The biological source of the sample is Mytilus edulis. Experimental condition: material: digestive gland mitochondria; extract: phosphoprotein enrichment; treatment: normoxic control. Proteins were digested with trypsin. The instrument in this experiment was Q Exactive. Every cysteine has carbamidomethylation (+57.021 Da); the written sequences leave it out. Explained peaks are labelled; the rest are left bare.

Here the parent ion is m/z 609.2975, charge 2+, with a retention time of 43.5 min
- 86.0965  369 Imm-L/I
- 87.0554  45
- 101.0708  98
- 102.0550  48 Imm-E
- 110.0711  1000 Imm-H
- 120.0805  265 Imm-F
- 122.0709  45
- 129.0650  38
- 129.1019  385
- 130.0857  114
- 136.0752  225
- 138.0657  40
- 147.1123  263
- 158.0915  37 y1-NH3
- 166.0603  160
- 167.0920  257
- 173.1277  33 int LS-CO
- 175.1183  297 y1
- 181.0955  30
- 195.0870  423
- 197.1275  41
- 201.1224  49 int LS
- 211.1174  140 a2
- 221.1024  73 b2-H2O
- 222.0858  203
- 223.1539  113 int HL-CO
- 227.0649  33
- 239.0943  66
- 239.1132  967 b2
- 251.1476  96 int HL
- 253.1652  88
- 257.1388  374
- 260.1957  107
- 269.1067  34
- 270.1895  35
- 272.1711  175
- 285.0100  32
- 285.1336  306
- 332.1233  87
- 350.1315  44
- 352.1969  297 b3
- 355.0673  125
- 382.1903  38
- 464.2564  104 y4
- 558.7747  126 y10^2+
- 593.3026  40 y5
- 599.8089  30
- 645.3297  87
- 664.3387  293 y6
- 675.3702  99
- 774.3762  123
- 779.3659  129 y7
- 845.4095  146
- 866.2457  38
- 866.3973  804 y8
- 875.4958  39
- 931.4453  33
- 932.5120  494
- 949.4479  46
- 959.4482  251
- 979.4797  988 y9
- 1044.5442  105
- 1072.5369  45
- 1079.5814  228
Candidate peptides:
  THLSDAEFAAR (very strong, 99%)
PTMs: none | Formula: C52H80N16O18 | Precursor mass error: -2.6 ppm | Intensity explained: 52% | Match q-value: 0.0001